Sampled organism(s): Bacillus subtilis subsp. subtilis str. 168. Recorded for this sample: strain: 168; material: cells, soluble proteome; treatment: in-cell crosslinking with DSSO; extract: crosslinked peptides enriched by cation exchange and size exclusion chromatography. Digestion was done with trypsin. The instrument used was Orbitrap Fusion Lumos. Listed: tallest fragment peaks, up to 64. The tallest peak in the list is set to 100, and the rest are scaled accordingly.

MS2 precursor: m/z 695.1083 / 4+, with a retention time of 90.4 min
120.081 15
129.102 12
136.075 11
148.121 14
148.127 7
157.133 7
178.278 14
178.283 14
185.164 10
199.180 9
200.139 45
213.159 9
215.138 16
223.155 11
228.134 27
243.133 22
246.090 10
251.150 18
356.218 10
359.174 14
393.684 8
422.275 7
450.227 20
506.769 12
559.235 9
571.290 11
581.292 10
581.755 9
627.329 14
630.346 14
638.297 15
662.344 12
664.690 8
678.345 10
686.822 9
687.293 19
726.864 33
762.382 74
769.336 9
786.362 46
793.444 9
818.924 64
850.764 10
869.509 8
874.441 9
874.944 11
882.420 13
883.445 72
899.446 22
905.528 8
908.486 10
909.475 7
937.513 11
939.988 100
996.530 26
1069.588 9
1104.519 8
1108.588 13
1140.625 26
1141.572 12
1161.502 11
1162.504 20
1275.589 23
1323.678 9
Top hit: NITDENVLLEIAENTSLDLEEFKK
Confidence: almost certain
Not ruled out: -
Modifications: none | Molecular formula: C121H197N29O45 | Precursor neutral mass: 2776.404 Da
Fragment matches: F immonium 120.081, y1-H2O 129.102, int VL-CO 185.164, a2 200.139, int VL 213.159, int IT 215.138, b2 228.134, int LE 243.133, int LLE 356.218, y3 422.275, y11(2+) 662.344, y17(3+) 664.690, b6 687.293, y12(2+) 726.864, y13(2+) 762.382, b7-NH3 769.336, b7 786.362, y6 793.444, y14(2+) 818.924, y22(3+) 850.764, y15-H2O(2+) 874.441, y15-H2O(2+)+i 874.944, b8-NH3 882.420, y15(2+) 883.445, b8 899.446, y16(2+) 939.988, y17(2+) 996.530, y9 1108.588, b10 1141.572, y11 1323.678